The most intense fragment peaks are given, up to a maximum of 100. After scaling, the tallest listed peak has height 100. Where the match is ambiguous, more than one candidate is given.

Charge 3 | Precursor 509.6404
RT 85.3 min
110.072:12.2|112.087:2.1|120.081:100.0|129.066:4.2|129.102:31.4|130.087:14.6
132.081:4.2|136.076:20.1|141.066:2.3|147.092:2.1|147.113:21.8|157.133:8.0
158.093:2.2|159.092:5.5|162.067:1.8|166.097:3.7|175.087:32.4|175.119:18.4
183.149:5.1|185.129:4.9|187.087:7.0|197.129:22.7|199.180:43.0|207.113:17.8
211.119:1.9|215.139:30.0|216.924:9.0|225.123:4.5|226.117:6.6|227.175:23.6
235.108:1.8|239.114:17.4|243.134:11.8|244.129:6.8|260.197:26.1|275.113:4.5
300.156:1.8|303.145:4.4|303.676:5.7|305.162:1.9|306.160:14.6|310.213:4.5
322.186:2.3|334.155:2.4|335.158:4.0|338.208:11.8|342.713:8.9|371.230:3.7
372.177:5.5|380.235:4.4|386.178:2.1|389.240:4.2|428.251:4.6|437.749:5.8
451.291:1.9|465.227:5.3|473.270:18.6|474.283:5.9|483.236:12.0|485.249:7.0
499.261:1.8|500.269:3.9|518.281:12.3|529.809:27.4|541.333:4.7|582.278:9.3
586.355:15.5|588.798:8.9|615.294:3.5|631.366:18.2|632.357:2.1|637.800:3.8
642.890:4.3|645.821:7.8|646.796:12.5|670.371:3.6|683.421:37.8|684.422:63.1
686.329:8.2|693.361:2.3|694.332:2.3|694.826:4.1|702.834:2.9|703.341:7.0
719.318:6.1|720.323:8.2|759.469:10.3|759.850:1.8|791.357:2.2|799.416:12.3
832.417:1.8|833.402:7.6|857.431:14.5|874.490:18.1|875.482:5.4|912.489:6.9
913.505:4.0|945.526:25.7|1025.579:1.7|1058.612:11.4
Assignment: ELLLLADKIEEIK
How sure: 99%
Competing matches: -
Theoretical neutral mass: 1525.8967 Da
Mass error: +1.7 ppm
Intensity explained: 32%
Cleavages seen: 11 of 12
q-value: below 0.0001
Taxon: Streptococcus mutans
Order not fixed by the main ion series: E1-L2
Peak assignments: {"y(1) +K": 147.113, "y(2) +I": 260.197, "y(3) +E": 389.240, "y(4) +E": 518.281, "y(5) +I": 631.366, "y(6) +K": 759.469, "y(6)++": 380.235, "y(7) +D": 874.490, "y(7)++": 437.749, "y(8) +A": 945.526, "y(8)++": 473.270, "y(9) +L": 1058.612, "y(9)++": 529.809, "y(10)++ +L": 586.355, "y(11)++ +L": 642.890, "b(2) +EL": 243.134, "y(1)-H2O": 129.102, "y(1)-NH3": 130.087, "y(3)-H2O": 371.230, "y(4)-H2O": 500.269, "b(2)-H2O": 225.123, "b(3)-H2O": 338.208, "b(4)-H2O": 451.291, "a(2)": 215.139, "internal LAD": 300.156, "internal IEE": 372.177, "internal LADK": 428.251}

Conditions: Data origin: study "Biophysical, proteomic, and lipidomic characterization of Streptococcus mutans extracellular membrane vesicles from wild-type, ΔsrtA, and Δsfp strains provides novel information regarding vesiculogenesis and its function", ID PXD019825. Sample: Streptococcus mutans serotype C. The sample was digested using trypsin. The instrument used was Q Exactive HF.